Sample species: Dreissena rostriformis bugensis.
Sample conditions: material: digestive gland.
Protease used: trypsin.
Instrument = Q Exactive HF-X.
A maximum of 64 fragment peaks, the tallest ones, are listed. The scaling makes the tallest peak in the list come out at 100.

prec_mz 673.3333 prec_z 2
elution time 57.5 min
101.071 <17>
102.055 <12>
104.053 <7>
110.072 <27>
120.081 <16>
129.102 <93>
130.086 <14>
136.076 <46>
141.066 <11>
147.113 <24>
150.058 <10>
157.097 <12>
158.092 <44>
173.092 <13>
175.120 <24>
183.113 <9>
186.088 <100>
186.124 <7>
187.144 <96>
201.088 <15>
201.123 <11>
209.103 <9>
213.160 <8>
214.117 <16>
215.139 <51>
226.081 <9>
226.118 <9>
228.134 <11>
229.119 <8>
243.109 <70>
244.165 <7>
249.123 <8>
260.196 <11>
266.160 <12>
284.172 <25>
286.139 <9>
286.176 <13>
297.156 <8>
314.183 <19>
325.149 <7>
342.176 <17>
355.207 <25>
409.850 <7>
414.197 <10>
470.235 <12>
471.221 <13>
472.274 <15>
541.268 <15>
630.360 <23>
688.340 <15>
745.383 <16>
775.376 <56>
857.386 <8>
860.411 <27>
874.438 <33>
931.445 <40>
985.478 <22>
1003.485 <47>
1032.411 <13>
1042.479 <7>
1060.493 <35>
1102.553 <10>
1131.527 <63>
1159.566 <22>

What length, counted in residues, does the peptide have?
12 amino acid residues.

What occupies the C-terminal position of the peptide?
Arginine [R].

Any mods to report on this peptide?
Nope.

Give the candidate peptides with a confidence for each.
TLAEADDQEVVR (secure, 99%)

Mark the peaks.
{"imm. Q": 101.07, "imm. E": 102.06, "y1-NH3": 158.09, "y1": 175.12, "a2": 187.14, "b2": 215.14, "b3": 286.18, "y5": 630.36, "y6": 745.38, "y7": 860.41, "y8": 931.45, "y9-H2O": 1042.48, "y9": 1060.49, "y10": 1131.53}
Likely co-fragmented peptide: NAGVEVSFADAHK, 2+, precursor 672.83. Ions: y1 147.11, b2 186.09, b3 243.11, y2 284.17, b4 342.18, y3 355.21, y4 470.24, b5 471.22, y6 688.34, y7 775.38, y8 874.44, y9 1003.49, y10 1102.55, y11 1159.57